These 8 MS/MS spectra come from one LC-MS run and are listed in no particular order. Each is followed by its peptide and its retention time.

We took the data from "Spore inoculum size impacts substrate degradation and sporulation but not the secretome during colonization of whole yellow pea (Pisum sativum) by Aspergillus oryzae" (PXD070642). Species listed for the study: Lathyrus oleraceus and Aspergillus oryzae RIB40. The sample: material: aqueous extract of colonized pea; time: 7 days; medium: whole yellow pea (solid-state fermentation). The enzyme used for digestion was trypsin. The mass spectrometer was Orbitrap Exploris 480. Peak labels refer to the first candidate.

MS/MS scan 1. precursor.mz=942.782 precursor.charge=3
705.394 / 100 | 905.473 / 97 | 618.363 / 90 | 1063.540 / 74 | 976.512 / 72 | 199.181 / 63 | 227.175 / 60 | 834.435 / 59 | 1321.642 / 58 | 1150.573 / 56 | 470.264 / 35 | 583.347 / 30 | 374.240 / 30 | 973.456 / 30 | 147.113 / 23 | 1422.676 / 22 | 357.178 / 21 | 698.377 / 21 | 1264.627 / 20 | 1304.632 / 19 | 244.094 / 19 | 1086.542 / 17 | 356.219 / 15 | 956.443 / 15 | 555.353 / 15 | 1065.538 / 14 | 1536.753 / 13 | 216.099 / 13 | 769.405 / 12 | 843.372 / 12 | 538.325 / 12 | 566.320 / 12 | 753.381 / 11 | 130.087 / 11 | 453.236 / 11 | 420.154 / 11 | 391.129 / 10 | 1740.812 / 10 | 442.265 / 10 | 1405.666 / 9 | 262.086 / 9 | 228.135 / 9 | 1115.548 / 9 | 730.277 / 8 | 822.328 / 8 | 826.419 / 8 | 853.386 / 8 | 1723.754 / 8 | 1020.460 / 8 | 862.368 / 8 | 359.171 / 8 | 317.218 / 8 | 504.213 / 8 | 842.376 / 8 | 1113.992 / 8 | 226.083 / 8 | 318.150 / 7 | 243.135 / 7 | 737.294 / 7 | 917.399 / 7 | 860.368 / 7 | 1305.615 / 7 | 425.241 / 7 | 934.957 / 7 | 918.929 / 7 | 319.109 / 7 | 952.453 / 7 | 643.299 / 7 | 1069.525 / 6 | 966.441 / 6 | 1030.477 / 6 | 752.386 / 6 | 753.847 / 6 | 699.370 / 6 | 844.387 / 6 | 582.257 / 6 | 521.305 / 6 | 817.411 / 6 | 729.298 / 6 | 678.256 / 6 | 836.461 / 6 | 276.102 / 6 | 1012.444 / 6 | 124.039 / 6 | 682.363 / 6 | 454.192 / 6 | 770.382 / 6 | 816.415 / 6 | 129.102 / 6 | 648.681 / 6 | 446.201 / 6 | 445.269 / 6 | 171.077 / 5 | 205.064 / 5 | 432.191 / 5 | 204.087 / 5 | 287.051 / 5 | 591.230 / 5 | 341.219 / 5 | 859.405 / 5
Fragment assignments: y1-H2O 129.102; y1-NH3 130.087; y1 147.113; a2 199.181; GM[Oxidation] internal 205.064; NT internal 216.099; EN-H2O internal 226.083; b2 227.175; NL internal 228.135; LE internal 243.135; EN internal 244.094; M[Oxidation]N internal 262.086; AGM[Oxidation] internal 276.102; y3 317.218; GM[Oxidation]I internal 318.150; GM[Oxidation]N internal 319.109; b3 356.219; LEN internal 357.178; PFGG internal 359.171; y4 374.240; DAGM[Oxidation] internal 391.129; GM[Oxidation]NT internal 420.154; IGM[Oxidation]N internal 432.191; a4 442.265; y9²⁺ 453.236; b4 470.264; y5 521.305; a5 555.353; b5-NH3 566.320; b5 583.347; y6 618.363; b6 698.377; y7 705.394; b7-NH3 752.386; b7 769.405; y8-H2O 816.415; y8-NH3 817.411; b8 826.419; y8 834.435; y17²⁺ 842.376; y18-NH3²⁺ 862.368; y9 905.473; y19-NH3²⁺ 918.929; b9-NH3 956.443; b9 973.456; y10 976.512; y21-H2O²⁺ 1020.460; y11 1063.540; b10-NH3 1069.525; b10 1086.542; y23-NH3²⁺ 1113.992; y12 1150.573; y13 1264.627; y14-NH3 1304.632; y14 1321.642; y15-NH3 1405.666; y15 1422.676; y16 1536.753; y18-NH3 1723.754; y18 1740.812
Sequence: LLENLDAGM[Oxidation]IGM[Oxidation]NTGNSSAAESPFGGIK
Probability correct: 0.99
tR = 65.9 min

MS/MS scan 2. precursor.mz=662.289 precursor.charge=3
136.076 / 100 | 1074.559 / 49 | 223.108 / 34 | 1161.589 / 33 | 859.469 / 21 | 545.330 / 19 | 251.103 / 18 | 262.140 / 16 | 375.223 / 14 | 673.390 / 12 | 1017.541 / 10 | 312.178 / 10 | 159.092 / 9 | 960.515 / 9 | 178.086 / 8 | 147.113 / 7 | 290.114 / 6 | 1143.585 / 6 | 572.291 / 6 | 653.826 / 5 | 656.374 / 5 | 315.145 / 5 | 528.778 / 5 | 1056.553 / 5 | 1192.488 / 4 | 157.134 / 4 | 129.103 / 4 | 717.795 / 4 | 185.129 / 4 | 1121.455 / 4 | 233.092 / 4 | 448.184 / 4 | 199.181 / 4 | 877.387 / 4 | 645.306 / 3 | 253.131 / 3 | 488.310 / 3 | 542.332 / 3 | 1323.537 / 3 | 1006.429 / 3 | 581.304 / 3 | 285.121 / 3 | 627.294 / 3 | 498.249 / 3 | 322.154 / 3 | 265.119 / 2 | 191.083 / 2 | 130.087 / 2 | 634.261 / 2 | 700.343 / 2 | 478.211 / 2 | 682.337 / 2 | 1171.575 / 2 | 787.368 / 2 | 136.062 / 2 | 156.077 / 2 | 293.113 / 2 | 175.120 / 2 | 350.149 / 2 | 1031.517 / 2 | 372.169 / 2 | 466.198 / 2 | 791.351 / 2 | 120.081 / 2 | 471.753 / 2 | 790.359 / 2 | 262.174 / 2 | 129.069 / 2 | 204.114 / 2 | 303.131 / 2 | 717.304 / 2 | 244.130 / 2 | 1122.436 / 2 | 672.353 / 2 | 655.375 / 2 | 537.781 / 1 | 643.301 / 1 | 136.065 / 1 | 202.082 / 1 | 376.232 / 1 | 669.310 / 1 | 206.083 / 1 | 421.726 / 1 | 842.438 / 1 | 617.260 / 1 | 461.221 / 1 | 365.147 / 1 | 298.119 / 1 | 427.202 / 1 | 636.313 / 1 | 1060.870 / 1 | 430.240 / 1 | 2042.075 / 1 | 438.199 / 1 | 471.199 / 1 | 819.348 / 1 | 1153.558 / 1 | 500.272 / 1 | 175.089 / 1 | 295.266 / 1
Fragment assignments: Imm-Y 136.076; a2 157.134; Imm-W 159.092; y1 175.120; b2 185.129; y2 312.178; y3 427.202; YWQ internal 478.211; y4 498.249; y5 627.294; b5-NH3 645.306; y12-H2O²⁺ 717.304; y12-NH3²⁺ 717.795; y6 790.359; y13²⁺ 819.348; y7 877.387; y8 1006.429; y9 1121.455; y10 1192.488; y11 1323.537
Sequence: IAYWQMADESYEADHR
Probability correct: 0.99
tR = 53.3 min

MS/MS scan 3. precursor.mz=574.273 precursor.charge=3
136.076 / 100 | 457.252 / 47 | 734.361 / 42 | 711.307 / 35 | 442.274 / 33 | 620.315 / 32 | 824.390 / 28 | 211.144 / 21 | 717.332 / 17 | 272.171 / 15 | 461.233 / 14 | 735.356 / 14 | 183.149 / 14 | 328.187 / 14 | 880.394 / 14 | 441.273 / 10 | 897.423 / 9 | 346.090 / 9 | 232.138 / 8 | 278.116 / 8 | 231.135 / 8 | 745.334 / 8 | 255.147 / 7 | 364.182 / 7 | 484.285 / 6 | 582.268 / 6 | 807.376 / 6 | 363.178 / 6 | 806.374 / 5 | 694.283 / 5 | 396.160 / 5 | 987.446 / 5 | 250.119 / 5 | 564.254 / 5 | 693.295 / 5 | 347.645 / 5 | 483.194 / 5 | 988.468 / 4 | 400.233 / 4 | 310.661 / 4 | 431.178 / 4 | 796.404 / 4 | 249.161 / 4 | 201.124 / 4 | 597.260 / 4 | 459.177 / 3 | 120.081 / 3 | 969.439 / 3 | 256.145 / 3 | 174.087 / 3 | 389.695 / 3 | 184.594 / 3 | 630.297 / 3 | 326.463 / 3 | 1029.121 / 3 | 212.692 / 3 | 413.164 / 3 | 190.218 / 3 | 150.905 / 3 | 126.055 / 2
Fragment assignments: Imm-Y 136.076; a2 174.087; YN-CO internal 250.119; y2-NH3 255.147; y2 272.171; YN internal 278.116; y5²⁺ 310.661; b7-NH3²⁺ 347.645; b4 396.160; y3 400.233; y4 457.252; b5 483.194; b6-H2O 564.254; b6 582.268; y5 620.315; b7-H2O 693.295; b7-NH3 694.283; b7 711.307; y6-NH3 717.332; y6 734.361; b8-H2O 806.374; b8 824.390; y7-NH3 880.394; y7 897.423; b9-H2O 969.439; b9 987.446
Sequence: NSGHSVELYNYGQPR
Probability correct: 0.99
tR = 35.6 min

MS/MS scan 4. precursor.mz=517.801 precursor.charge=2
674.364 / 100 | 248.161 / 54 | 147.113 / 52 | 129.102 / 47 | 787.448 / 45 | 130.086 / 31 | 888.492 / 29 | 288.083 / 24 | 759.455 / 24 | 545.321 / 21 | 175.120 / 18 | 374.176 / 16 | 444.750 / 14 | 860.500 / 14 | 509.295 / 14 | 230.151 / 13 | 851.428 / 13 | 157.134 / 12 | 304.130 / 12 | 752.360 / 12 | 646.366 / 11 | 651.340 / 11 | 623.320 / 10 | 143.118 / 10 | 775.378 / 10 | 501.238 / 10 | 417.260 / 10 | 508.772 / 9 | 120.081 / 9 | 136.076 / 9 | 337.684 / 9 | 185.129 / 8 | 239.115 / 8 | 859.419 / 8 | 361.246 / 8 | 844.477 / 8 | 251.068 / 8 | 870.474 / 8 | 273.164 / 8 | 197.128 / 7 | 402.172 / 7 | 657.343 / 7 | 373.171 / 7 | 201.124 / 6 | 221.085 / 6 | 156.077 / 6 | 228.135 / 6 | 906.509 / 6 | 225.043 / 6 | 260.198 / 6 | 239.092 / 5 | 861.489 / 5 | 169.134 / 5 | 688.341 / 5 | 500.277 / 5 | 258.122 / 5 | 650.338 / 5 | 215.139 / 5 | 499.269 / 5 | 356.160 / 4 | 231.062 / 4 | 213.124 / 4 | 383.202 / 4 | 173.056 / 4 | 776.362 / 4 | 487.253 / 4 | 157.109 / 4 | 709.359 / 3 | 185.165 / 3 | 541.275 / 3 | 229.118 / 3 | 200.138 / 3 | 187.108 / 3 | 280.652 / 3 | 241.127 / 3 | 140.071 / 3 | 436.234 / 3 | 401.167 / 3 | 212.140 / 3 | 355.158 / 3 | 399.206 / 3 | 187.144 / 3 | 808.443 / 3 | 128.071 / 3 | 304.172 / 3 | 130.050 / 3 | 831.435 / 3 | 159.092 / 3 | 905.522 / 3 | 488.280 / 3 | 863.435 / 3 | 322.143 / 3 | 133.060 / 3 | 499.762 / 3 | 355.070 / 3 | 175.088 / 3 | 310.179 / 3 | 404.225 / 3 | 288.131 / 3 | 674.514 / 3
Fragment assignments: Imm-F 120.081; y1-H2O 129.102; y1-NH3 130.086; y1 147.113; IT-CO internal 187.144; IT-H2O internal 197.128; IT internal 215.139; y2-H2O 230.151; y2 248.161; b4²⁺ 273.164; b2 304.172; b5²⁺ 337.684; y3 361.246; b3 417.260; b7-NH3²⁺ 436.234; b7²⁺ 444.750; prec-NH3²⁺ 509.295; b4 545.321; a5 646.366; b5-NH3 657.343; b5 674.364; a6 759.455; b6 787.448; a7 860.500; b7-H2O 870.474; b7 888.492
Sequence: RFLQEITK
Probability correct: 0.99
tR = 35.2 min

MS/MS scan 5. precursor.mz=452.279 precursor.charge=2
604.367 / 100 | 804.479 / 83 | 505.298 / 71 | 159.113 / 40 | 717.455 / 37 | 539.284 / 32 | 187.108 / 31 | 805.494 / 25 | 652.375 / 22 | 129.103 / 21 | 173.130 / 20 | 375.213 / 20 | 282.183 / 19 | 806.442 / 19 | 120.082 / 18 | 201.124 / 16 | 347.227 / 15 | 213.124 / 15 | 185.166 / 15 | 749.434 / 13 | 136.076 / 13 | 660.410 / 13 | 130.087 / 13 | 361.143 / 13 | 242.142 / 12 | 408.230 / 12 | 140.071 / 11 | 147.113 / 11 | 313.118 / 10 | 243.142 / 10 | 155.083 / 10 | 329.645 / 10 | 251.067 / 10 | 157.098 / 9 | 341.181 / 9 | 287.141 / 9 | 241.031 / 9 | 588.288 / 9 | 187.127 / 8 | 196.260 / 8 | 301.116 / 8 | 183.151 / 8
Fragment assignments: y1-H2O 129.103; y1-NH3 130.087; y1 147.113; a2 159.113; b2 187.108; y4-NH3²⁺ 201.124; b3-H2O 282.183; y3 347.227; y5 505.298; y6 604.367; y7 717.455; y8 804.479
Sequence: VSIVSASIK
Probability correct: 0.99
tR = 40.0 min

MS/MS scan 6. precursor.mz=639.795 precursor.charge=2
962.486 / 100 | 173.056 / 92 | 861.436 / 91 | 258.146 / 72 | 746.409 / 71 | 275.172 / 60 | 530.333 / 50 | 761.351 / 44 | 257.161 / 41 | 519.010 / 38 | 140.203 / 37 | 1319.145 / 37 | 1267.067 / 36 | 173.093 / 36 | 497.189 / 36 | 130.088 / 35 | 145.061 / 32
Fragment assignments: y1-NH3 130.088; a2 145.061; b2 173.056; TA internal 173.093; y2-H2O 257.161; y2-NH3 258.146; y2 275.172; y5 530.333; y7 746.409; y8 861.436; y9 962.486
Sequence: GDGSTDDTAAIQK
Probability correct: 0.99
tR = 19.3 min

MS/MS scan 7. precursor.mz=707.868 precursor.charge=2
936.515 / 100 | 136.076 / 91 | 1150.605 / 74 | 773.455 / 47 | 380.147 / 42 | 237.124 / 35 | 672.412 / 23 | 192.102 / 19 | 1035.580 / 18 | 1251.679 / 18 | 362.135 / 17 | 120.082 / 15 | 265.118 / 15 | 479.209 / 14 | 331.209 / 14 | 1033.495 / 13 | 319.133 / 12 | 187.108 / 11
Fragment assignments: Imm-Y 136.076; a2 237.124; b2 265.118; y3 331.209; b3-H2O 362.135; b3 380.147; b4 479.209; y6 672.412; y7 773.455; y8 936.515; y9 1035.580; y10 1150.605; y11 1251.679
Sequence: YTDVYTDILGVR
Probability correct: 0.90
tR = 67.4 min

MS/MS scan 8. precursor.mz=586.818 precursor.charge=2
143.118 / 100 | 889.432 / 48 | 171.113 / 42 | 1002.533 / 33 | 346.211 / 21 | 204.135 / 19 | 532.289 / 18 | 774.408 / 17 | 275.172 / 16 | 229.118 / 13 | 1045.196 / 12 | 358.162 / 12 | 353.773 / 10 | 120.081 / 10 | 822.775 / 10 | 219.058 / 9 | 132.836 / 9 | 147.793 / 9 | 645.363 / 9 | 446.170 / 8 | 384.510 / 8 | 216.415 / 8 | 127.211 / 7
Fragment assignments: a2 143.118; b2 171.113; y2 204.135; ID internal 229.118; y3 275.172; y4 346.211; IDE internal 358.162; y5 532.289; y6 645.363; y7 774.408; y8 889.432; y9 1002.533
Sequence: AVIDELWAAGK
Probability correct: 0.99
tR = 64.1 min